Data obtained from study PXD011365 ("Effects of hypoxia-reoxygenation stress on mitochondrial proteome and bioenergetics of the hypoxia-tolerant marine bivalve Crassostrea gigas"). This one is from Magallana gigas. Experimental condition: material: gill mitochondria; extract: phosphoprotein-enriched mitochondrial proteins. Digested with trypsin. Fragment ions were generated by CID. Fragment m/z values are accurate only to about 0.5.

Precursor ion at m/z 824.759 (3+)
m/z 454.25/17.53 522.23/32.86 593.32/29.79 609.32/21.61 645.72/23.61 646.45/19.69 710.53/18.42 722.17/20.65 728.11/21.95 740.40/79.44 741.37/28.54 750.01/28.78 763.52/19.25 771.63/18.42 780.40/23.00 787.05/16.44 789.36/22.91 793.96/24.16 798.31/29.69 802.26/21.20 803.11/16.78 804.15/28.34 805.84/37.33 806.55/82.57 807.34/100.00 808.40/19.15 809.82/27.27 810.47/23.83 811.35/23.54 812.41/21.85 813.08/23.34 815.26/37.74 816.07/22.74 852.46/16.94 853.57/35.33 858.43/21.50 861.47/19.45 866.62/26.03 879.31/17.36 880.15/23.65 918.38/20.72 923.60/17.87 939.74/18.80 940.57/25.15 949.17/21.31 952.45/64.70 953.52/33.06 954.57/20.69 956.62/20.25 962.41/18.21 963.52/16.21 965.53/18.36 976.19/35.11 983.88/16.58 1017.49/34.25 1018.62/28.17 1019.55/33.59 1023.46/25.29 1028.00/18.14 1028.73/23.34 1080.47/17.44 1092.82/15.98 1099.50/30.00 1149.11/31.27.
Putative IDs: {"DKEDLLFGVAQGVDMIFASFIR with an M+1 precursor": 0.85, "DKEDLLFGVAQ(+0.98)GVDMIFASFIR": 0.05}
The 1 Da shift has two readings: isotope or deamidation.
Mods: none
Matched intensity: 28%
Observed mass: 2471.255 Da (M+1 peak)
Explained peaks for the first candidate: 740.40 -> y6; 805.84 -> y15^2+; 853.57 -> y7; 1017.49 -> b9; 522.23 -> y4; 1149.11 -> b21^2+; 1099.50 -> y9; 593.32 -> y5; 741.37 -> y6 isotope; 1018.62 -> b9 isotope; 809.82 -> b15^2+; 866.62 -> b16^2+; 728.11 -> y13^2+; 918.38 -> b8; 861.47 -> b7